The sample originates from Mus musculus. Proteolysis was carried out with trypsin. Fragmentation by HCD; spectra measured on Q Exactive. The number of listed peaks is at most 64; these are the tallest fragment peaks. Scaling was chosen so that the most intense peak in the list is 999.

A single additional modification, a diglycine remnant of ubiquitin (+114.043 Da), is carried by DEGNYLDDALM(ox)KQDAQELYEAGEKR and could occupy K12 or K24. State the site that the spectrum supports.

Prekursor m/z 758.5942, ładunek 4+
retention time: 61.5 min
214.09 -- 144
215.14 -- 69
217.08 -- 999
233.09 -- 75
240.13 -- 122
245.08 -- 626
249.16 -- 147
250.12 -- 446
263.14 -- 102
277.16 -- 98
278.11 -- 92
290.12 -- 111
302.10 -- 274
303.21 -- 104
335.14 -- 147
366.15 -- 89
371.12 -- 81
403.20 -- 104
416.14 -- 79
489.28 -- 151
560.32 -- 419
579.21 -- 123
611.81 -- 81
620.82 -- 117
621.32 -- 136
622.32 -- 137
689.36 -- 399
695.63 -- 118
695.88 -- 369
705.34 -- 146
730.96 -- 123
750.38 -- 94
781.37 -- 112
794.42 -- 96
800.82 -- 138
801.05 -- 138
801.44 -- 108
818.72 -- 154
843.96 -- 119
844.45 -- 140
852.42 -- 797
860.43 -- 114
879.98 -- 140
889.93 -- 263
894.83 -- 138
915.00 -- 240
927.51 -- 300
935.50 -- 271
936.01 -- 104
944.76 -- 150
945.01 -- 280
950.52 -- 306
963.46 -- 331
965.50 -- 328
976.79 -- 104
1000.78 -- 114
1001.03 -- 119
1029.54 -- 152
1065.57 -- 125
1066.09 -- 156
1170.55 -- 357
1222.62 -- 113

The position is K12, as in DEGNYLDDALM(ox)K(gg)QDAQELYEAGEKR. It is K12, and not K24, that fits y5 at 560.32, y6 at 689.36 and y7 at 852.42.

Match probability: 0.99
Ions assigned: 217.08 is a2, 245.08 is b2, 249.16 is int YL-CO, 250.12 is int NY-CO, 277.16 is int YL, 278.11 is int NY, 302.10 is b3, 303.21 is y2, 335.14 is int GNY, 416.14 is b4, 489.28 is y4, 560.32 is y5, 579.21 is b5, 611.81 is y10(2+), 689.36 is y6, 852.42 is y7, 889.93 is y14(2+), 963.46 is y15(2+), 965.50 is y8, 1170.55 is y19(2+), 1222.62 is y10